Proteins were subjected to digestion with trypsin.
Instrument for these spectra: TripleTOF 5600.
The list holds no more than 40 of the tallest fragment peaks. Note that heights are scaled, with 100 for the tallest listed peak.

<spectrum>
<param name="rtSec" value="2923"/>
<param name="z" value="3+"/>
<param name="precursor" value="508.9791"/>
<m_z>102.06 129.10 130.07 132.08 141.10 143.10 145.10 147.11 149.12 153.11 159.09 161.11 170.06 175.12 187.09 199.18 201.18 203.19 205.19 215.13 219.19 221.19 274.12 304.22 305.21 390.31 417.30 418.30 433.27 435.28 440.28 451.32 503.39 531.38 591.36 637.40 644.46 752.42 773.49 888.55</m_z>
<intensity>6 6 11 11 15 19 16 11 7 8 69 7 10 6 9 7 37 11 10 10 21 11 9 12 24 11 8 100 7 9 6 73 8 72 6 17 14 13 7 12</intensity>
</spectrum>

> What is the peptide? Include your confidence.
[iTRAQ8plex]-ILIEDWK[iTRAQ8plex]
Confidence: very strong, 99%

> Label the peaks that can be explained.
418.30 = b1 | 451.32 = y1 | 531.38 = b2 | 159.09 = immonium W | 305.21 = intact tag | 637.40 = y2 | 644.46 = b3 | 752.42 = y3 | 888.55 = b5 | 390.31 = a1 | 503.39 = a2 | 773.49 = b4 | 102.06 = immonium E

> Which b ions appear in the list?
b1, b2, b3, b4 and b5.

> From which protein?
Glucosidase 2 subunit beta (PRKCSH, P14314), residues 143 to 149.

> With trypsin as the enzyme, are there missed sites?
No.